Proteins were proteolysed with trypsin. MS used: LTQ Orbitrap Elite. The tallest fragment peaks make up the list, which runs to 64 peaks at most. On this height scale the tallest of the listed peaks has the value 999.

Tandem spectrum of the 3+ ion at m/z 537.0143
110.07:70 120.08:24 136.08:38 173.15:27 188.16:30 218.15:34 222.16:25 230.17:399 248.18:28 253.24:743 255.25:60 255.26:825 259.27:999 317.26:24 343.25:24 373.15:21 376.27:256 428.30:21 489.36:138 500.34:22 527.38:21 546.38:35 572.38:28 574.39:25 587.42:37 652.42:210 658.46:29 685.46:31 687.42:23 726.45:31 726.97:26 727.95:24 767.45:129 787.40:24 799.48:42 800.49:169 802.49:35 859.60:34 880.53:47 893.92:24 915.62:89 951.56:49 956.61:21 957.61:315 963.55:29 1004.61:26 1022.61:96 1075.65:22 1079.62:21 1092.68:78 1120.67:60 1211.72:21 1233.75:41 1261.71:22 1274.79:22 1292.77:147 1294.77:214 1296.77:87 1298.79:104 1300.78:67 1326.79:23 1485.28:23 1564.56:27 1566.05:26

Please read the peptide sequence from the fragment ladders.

The neutral mass calculated from the precursor m/z 537.0143 and charge 3+ is 1608.021 Da.

From a start of water plus a proton (19.018), the y ions read from the C-terminal end:
y1 376.27: +357.25 = K(+229.16)
y2 489.36: +113.09 = L/I
y3 652.42: +163.06 = Y
y4 767.45: +115.03 = D
y5 880.53: +113.08 = L/I
y6 951.56: +71.03 = A
y7 1022.61: +71.05 = A
The last y ion falls 586.42 short of MH+, which corresponds to K(+229.16) with the terminal +229.16

b series, reading in from the N-terminus, initial value a proton (1.007):
b1 587.42: +586.41 = K(+229.16) with the terminal +229.16
b2 658.46: +71.04 = A
b(n) 957.61: +299.15 = a gap that may be L/I + W (this step gives no order)
b(n) 1120.67: +163.06 = Y
b(n) 1233.75: +113.08 = L/I
Taking water and the last b ion from MH+ leaves 357.27 = K(+229.16)

So the match is [TMT6plex]-K[TMT6plex]AALDYIK[TMT6plex], and its mass works out to 1608.022 Da. The steps do not tell L from I, so the letters chosen there are not shown by the ladders.

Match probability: 99%
Fragment annotation: 376.27 y1 +K[TMT6plex], 489.36 y2 +I, 652.42 y3 +Y, 767.45 y4 +D, 880.53 y5 +L, 951.56 y6 +A, 1022.61 y7 +A, 587.42 b1 +[TMT6plex]-K[TMT6plex], 658.46 b2 +A, 957.61 b5 +ALD, 1120.67 b6 +Y, 1233.75 b7 +I, 1004.61 y7-H2O, 1092.68 a6, 136.08 imm(Y), 230.17 whole tag